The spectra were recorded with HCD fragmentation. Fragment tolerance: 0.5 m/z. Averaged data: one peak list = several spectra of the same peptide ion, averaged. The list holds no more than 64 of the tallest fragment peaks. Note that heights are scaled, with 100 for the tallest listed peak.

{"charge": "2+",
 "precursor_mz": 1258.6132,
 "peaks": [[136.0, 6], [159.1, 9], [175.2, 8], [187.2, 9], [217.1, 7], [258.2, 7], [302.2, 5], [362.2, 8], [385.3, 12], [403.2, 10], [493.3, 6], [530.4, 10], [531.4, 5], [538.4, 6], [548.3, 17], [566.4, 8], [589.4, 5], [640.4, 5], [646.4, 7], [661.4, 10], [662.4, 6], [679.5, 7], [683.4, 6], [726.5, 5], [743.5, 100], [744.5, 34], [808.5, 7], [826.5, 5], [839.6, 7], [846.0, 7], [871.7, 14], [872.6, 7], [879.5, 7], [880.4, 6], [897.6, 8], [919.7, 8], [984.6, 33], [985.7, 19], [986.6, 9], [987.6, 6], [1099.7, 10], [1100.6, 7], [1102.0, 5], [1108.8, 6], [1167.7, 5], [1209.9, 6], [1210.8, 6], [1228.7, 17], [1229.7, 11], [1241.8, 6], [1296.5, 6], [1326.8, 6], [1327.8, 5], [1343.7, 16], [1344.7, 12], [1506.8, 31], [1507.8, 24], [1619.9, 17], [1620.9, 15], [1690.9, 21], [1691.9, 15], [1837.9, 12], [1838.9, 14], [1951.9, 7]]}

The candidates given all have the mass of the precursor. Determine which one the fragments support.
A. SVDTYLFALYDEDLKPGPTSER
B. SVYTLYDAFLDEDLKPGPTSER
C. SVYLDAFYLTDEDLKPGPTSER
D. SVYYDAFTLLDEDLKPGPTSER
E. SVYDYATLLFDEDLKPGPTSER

Answer: A
How many b and y ions does each candidate match? 22 for A, 10 for B, 10 for C, 11 for D and 10 for E.

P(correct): 99%
Peak identities: [(175.2, "y1 +R"), (589.4, "y5"), (646.4, "y6 +G"), (743.5, "y7 +P"), (871.7, "y8 +K"), (984.6, "y9 +L"), (1099.7, "y10 +D"), (1228.7, "y11 +E"), (1343.7, "y12 +D"), (1506.8, "y13 +Y"), (1619.9, "y14 +L"), (1690.9, "y15 +A"), (846.0, "y15^2"), (1837.9, "y16 +F"), (919.7, "y16^2"), (187.2, "b2 +SV"), (302.2, "b3 +D"), (403.2, "b4 +T"), (566.4, "b5 +Y"), (679.5, "b6 +L"), (826.5, "b7 +F"), (897.6, "b8 +A"), (726.5, "y7-NH3"), (1210.8, "y11-H2O"), (1326.8, "y12-NH3"), (385.3, "b4-H2O"), (548.3, "b5-H2O"), (661.4, "b6-H2O"), (808.5, "b7-H2O"), (879.5, "b8-H2O"), (159.1, "a2"), (538.4, "a5"), (744.5, "y7 M+1"), (872.6, "y8 M+1"), (985.7, "y9 M+1"), (1100.6, "y10 M+1"), (1229.7, "y11 M+1"), (1327.8, "y12-NH3 M+1"), (1344.7, "y12 M+1"), (1507.8, "y13 M+1"), (1620.9, "y14 M+1"), (1691.9, "y15 M+1"), (1838.9, "y16 M+1")]